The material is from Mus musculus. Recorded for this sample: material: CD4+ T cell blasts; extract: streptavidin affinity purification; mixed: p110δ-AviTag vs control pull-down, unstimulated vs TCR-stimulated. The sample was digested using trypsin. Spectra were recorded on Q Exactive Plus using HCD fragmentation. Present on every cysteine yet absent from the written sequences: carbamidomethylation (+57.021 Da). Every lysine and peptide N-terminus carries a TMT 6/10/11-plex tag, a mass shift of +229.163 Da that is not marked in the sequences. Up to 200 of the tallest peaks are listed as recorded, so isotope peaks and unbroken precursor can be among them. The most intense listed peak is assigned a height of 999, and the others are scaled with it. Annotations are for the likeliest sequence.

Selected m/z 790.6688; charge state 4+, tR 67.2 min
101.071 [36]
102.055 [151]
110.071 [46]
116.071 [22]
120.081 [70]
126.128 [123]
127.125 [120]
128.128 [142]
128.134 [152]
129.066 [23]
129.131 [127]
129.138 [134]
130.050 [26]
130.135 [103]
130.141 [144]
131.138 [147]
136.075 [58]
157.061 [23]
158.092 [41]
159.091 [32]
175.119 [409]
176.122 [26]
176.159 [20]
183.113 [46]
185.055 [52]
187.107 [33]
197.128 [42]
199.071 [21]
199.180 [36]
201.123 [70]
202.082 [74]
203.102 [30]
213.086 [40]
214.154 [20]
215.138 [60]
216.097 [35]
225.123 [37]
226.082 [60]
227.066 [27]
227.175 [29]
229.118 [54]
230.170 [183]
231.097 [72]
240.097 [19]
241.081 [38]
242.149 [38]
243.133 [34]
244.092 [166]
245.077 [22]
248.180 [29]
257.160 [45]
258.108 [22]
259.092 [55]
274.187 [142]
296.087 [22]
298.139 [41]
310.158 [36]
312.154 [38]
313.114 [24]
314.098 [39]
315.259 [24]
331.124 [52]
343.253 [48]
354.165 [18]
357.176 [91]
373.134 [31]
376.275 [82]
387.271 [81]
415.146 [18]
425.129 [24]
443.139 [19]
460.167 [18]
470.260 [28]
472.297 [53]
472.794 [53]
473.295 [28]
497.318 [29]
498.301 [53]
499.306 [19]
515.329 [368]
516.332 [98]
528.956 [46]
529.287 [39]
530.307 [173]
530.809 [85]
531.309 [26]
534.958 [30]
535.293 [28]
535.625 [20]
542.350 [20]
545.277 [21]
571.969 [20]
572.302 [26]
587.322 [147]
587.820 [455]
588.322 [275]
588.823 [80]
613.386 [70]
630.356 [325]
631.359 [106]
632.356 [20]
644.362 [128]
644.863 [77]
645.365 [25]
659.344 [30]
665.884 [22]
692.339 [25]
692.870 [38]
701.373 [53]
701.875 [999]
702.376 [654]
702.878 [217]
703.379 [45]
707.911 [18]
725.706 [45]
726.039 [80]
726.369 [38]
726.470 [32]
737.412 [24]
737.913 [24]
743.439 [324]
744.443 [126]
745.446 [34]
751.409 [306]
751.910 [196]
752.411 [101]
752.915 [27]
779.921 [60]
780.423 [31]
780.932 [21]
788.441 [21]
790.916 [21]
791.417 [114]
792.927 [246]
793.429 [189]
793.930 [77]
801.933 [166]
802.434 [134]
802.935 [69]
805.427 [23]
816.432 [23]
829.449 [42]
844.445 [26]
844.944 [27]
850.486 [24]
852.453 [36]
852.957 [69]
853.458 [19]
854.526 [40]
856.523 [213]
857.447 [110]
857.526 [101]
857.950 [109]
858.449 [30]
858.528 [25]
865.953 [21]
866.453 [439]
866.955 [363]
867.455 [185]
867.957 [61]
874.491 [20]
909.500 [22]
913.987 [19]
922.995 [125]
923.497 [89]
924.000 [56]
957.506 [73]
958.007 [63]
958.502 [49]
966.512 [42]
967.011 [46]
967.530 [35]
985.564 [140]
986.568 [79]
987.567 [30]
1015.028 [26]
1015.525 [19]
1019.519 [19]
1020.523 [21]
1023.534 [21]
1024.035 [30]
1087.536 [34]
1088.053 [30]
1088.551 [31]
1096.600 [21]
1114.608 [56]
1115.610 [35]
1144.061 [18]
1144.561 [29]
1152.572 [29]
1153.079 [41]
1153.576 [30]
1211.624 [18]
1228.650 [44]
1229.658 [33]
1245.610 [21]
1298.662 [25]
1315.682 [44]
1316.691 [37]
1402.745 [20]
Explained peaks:
imm(Q): 101.071
imm(E): 102.055
reporter ion: 126.128
reporter ion: 127.125
reporter ion: 128.128
reporter ion: 128.134
reporter ion: 129.131
reporter ion: 129.138
reporter ion: 130.135
reporter ion: 130.141
reporter ion: 131.138
y1-NH3: 158.092
y1: 175.119
y1 13C: 176.122
int. VT-H2O: 183.113
int. LL-CO: 199.180
int. VT: 201.123
int. SN: 202.082
int. TE-CO: 203.102
int. TE-H2O: 213.086
int. QL-CO: 214.154
int. EL-CO: 215.138
int. NE-CO: 216.097
int. EL-H2O: 225.123
int. NE-H2O: 226.082
int. ED-H2O: 227.066
int. LL: 227.175
int. DL: 229.118
whole tag: 230.170
int. TE: 231.097
int. EE-H2O: 241.081
int. QL: 242.149
int. EL: 243.133
int. NE: 244.092
int. ED: 245.077
y2-NH3: 257.160
int. EE: 259.092
y2: 274.187
int. SNE-H2O: 313.114
a1: 315.259
int. SNE: 331.124
b1: 343.253
int. LDQ: 357.176
int. NEE: 373.134
y3: 387.271
int. SNEE: 460.167
int. LLDQ: 470.260
b2: 472.297
b4 2+: 472.794
b4 2+ 13C: 473.295
y4-H2O: 497.318
y4-NH3: 498.301
y4-NH3 13C: 499.306
y4: 515.329
y4 13C: 516.332
b5 2+: 530.307
b5 2+ 13C: 530.809
b5 2+ 13C2: 531.309
b3: 587.322
b6 2+: 587.820
int. DKD: 588.322
y5: 630.356
y5 13C: 631.359
b7 2+: 644.362
b7 2+ 13C: 644.863
b7 2+ 13C2: 645.365
b8-H2O 2+: 692.870
b8 2+: 701.875
b8 2+ 13C: 702.376
b8 2+ 13C2: 702.878
b8 2+ 13C3: 703.379
y6: 743.439
y6 13C: 744.443
y6 13C2: 745.446
b9 2+: 751.409
b9 2+ 13C: 751.910
b9 2+ 13C2: 752.411
b9 2+ 13C3: 752.915
b10-H2O 2+: 792.927
b10-H2O 2+ 13C: 793.429
b10-H2O 2+ 13C2: 793.930
b10 2+: 801.933
b10 2+ 13C: 802.434
b10 2+ 13C2: 802.935
y7: 856.523
b11-H2O 2+: 857.447
y7 13C: 857.526
b11-H2O 2+ 13C: 857.950
b11-H2O 2+ 13C2: 858.449
y7 13C2: 858.528
b11 2+: 866.453
b11 2+ 13C: 866.955
b11 2+ 13C2: 867.455
b11 2+ 13C3: 867.957
b12-H2O 2+: 913.987
b12 2+: 922.995
b12 2+ 13C: 923.497
b12 2+ 13C2: 924.000
b13-H2O 2+: 957.506
b13-H2O 2+ 13C: 958.007
b13-H2O 2+ 13C2: 958.502
b13 2+: 966.512
b13 2+ 13C: 967.011
y8: 985.564
y8 13C: 986.568
y8 13C2: 987.567
b14-NH3 2+: 1015.028
b14-NH3 2+ 13C: 1015.525
b14 2+: 1023.534
b14 2+ 13C: 1024.035
b15 2+: 1088.053
b15 2+ 13C: 1088.551
y9-H2O: 1096.600
y9: 1114.608
y9 13C: 1115.610
b16-NH3 2+: 1144.061
b16-NH3 2+ 13C: 1144.561
b16 2+: 1152.572
b16 2+ 13C: 1153.079
b16 2+ 13C2: 1153.576
y10-NH3: 1211.624
y10: 1228.650
y10 13C: 1229.658
y11-NH3: 1298.662
y11: 1315.682
y11 13C: 1316.691
b8: 1402.745
First choice: LEDKDDLDVTELSNEELLDQLVR (confident)
Modified residues: only the fixed ones; Matched intensity: 84%; Bond coverage: 22 of 22; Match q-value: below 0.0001; Observed mass: 3158.646 Da